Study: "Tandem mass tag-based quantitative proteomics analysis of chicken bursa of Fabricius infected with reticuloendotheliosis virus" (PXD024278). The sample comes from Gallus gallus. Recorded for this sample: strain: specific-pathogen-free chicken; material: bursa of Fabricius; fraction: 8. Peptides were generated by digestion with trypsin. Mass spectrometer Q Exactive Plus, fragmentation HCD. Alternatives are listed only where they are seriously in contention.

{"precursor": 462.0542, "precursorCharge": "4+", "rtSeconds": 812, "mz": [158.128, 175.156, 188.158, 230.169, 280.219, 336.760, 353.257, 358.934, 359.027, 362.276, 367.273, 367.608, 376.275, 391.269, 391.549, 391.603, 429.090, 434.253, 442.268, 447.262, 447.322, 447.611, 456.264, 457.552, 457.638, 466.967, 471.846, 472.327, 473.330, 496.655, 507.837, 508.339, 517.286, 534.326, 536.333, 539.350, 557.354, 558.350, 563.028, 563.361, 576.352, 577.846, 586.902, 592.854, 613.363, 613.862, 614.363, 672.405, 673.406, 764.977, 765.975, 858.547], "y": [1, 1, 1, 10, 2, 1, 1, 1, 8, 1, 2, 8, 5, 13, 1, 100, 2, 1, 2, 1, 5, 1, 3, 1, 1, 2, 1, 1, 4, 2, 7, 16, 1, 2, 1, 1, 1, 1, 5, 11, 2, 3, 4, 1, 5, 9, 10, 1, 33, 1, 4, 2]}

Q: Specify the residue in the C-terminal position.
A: Lysine, K.

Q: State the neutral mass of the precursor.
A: Evaluating 4 × (m/z − 1.00728) gives 1844.188 Da.

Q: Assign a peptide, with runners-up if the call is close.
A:
  (+229.16)-K(+229.16)IK(+229.16)DPEAK(+229.16), 85%

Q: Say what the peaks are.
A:
  391.603 b4^3+
  673.406 y4
  230.169 whole tag
  376.275 y1
  586.902 b4^2+
  576.352 y3
  466.967 b6^3+
  558.350 y3-18
  457.552 p-18^4+
  353.257 b3^3+

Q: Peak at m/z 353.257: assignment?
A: The peak at m/z 353.257 belongs to b3^3+, i.e. the first 3 residues (KIK), charge 3+.

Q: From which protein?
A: Calreticulin (CALR, A0A8V0X980), residues 212 to 219 (shared; other genes: 1).

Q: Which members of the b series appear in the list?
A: b3, b4 and b6.

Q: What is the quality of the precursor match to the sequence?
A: Taking 462.0549 as the calculated m/z, the error equals -1.6 ppm.